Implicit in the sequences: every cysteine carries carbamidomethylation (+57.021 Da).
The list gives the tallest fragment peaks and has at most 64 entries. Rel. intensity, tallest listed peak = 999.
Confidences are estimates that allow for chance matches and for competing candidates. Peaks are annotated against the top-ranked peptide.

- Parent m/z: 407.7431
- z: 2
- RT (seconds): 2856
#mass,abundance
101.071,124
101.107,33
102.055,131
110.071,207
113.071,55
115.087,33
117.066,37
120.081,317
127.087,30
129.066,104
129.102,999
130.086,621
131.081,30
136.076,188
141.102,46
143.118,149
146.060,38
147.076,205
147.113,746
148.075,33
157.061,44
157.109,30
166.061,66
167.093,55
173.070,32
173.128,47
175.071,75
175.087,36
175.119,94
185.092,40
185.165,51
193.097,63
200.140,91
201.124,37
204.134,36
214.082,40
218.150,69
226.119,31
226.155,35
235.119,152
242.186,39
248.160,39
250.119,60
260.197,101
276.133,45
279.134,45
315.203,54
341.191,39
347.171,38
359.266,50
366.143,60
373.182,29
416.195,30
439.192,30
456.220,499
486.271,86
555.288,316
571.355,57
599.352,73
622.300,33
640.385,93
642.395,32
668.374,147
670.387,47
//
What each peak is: 147.11 y1 +K, 260.20 y2 +L, 359.27 y3 +V, 341.19 b3 +RSP, 456.22 b4 +D, 555.29 b5 +V, 668.37 b6 +L, 129.10 y1-H2O, 130.09 y1-NH3, 242.19 y2-H2O, 439.19 b4-NH3, 101.11 K immonium
First choice: RSPDVLK
Reliability: 99%
Formula: C35H63N11O11
Calculated monoisotopic mass: 813.4709 Da
Error: +1.0 ppm
Cleavages seen: 4 of 6
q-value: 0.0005
Measured neutral mass: 813.472 Da

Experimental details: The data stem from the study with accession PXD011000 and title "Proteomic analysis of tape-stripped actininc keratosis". The origin of the sample is Homo sapiens. Conditions of this sample: material: skin stratum corneum (tape strip); clinical group: actinic keratosis lesion. Digestion enzyme: trypsin. Precursors were fragmented using HCD; instrument: Q Exactive.